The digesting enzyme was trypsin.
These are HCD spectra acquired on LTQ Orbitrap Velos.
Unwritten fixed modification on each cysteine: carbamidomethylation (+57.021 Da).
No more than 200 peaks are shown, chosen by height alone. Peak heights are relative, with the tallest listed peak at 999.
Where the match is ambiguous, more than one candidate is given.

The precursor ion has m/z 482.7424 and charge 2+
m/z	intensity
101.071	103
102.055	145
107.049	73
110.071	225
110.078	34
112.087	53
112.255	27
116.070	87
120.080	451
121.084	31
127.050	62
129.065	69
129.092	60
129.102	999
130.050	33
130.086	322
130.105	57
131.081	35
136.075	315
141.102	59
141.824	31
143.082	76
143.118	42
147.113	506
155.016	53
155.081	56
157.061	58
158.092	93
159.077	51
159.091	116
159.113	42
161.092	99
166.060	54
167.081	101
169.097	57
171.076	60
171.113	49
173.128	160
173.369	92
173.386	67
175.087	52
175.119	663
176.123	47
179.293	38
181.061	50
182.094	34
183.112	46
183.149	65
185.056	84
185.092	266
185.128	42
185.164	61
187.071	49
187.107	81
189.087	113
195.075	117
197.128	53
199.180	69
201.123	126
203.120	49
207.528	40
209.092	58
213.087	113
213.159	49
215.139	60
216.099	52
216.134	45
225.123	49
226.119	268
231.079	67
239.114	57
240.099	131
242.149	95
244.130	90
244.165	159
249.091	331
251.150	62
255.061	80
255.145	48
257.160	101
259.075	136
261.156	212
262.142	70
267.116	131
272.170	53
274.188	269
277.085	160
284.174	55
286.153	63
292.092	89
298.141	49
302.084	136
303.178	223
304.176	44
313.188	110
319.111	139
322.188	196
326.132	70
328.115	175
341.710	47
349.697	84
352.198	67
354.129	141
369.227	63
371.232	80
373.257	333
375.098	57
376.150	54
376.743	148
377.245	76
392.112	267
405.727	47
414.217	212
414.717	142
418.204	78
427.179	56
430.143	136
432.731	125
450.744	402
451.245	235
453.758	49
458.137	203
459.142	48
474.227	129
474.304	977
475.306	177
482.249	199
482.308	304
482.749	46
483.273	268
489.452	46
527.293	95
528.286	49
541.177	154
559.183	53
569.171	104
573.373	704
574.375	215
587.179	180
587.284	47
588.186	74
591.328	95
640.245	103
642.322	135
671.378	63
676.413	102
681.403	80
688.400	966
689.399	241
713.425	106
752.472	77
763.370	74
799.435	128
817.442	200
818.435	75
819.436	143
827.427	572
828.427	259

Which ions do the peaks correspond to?
| m/z | ion |
|---|---|
| 102.055 | a1 |
| 112.087 | immonium R-17 |
| 158.092 | y1-17 |
| 175.119 | y1 |
| 176.123 | y1 isotope |
| 213.087 | b2-64 |
| 249.091 | a2 |
| 257.160 | y2-17 |
| 259.075 | b2-18 |
| 274.188 | y2 |
| 277.085 | b2 |
| 328.115 | b3-64 |
| 373.257 | y3 |
| 392.112 | b3 |
| 450.744 | parent-64^2+ |
| 451.245 | parent-64^2+ isotope |
| 474.227 | parent-17^2+ |
| 573.373 | y5 |
| 574.375 | y5 isotope |
| 671.378 | y6-17 |
| 688.400 | y6 |
| 689.399 | y6 isotope |

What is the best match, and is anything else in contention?
EM[Oxidation]DLSVVR (probable)

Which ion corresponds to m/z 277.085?
mz=277.085; ion=b2; description=the first 2 residues (EM), charge 1+

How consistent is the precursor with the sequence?
The error is +0.7 ppm relative to the theoretical m/z of 482.7420.